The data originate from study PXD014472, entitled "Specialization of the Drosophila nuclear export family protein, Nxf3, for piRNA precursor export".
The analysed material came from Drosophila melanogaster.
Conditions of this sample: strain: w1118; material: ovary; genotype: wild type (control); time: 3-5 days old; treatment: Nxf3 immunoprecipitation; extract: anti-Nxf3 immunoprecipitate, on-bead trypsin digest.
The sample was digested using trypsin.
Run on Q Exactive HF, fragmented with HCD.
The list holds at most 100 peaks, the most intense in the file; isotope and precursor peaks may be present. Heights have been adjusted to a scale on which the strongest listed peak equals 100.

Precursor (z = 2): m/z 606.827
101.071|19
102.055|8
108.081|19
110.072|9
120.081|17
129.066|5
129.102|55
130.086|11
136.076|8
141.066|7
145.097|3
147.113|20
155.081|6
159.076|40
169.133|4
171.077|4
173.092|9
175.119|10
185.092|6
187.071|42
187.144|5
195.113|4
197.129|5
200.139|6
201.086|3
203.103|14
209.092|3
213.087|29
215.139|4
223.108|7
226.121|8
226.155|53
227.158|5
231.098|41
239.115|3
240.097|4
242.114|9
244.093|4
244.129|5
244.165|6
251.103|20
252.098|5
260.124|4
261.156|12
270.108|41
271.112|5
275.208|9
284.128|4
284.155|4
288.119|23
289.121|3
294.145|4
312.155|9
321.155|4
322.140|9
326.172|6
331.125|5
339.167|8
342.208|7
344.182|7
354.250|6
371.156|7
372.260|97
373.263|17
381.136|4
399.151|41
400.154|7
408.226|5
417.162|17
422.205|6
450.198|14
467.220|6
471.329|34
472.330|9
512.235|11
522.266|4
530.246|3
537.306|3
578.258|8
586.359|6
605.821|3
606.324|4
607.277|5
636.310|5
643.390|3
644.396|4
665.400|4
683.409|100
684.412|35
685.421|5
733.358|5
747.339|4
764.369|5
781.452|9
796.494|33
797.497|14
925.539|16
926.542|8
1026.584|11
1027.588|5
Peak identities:
y1 +K 147.113
y2 +K 275.208
y3 +P 372.260
y4 +V 471.329
y5 +D 586.359
y6 +P 683.409
y6^2+ 342.208
y7 +L 796.494
y8 +E 925.539
y9 +T 1026.584
b2 +DA 187.071
b3 +T 288.119
b4 +E 417.162
b5 +L 530.246
y1-H2O 129.102
y1-NH3 130.086
y3-H2O 354.250
y6-H2O 665.400
b3-H2O 270.108
b4-H2O 399.151
b5-H2O 512.235
a2 159.076
a3 260.124
int. AT-CO 145.097
int. AT-H2O 155.081
int. VP-CO 169.133
int. AT 173.092
int. PD-CO 185.092
int. VP 197.129
int. TE-CO 203.103
int. PD 213.087
int. PK 226.155
int. TE 231.098
int. PDV 312.155
int. LPD 326.172
int. TEL 344.182
int. PDVPK 537.306
imm(E) 102.055
int. PK 13C 227.158
b3-H2O 13C 271.112
b3 13C 289.121
y3 13C 373.263
b4-H2O 13C 400.154
y4 13C 472.330
y6 13C 684.412
y6 13C2 685.421
y7 13C 797.497
y8 13C 926.542
y9 13C 1027.588
Putative peptide: DATELPDVPKK [0.99]
Mods: none; Formula: C53H89N13O19; Cleavages seen: 9 of 10; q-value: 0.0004; Precursor neutral mass: 1211.639 Da; Order not shown by the fragments: D1-A2